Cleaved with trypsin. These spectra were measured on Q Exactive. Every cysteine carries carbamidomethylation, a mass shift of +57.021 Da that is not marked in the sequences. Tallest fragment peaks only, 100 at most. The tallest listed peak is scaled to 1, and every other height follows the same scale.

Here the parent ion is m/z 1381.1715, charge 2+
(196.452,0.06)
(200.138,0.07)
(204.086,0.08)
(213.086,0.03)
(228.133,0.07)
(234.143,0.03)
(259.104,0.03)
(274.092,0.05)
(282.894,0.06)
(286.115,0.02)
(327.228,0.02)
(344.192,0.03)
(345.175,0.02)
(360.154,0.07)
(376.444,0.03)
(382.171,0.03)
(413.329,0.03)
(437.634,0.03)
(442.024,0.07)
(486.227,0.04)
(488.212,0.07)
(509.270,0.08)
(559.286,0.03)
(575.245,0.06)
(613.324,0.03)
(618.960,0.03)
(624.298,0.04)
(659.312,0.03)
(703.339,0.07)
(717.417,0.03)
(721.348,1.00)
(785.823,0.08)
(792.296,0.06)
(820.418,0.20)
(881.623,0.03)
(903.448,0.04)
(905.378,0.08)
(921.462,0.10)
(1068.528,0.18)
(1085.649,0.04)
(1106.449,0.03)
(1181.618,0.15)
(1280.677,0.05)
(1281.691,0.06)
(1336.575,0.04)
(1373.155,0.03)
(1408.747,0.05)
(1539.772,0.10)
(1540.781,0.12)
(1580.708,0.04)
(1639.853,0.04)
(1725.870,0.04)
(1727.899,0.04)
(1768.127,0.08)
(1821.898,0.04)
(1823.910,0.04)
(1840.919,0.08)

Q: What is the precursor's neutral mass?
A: That works out to 2760.328 Da: (m/z − 1.00728) × 2.

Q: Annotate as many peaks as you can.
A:
a(2)	200.14
internal PD	213.09
b(2)	228.13
y(2)	234.14
internal GNS	259.10
y(3)-H2O	344.19
y(3)-NH3	345.18
internal PDF	360.15
b(4)-NH3	382.17
b(5)	486.23
internal PDFQ	488.21
y(4)	509.27
internal PDFQS	575.25
y(5)	624.30
y(6)-H2O	703.34
y(6)	721.35
b(7)-NH3	792.30
y(7)	820.42
y(8)-H2O	903.45
b(8)-NH3	905.38
y(8)	921.46
y(9)	1068.53
b(10)-NH3	1106.45
y(10)	1181.62
y(11)	1280.68
b(12)-NH3	1336.58
y(12)	1408.75
y(13)	1539.77
y(13) M+1	1540.78
b(14)	1580.71
y(15)	1725.87
y(16)-H2O	1821.90

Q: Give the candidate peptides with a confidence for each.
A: NLGNSCYLNSVMQVLFTVPDFQSK (99%)

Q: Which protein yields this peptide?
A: Ubiquitin carboxyl-terminal hydrolase (USP5, A0A671YHY2), residues 332 to 355.

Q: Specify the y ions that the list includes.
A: y2, y4, y5, y6, y7, y8, y9, y10, y11, y12, y13 and y15.

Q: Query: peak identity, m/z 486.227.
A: At m/z 486.227: b(5), corresponding to the first 5 residues (NLGNS), charge 1+.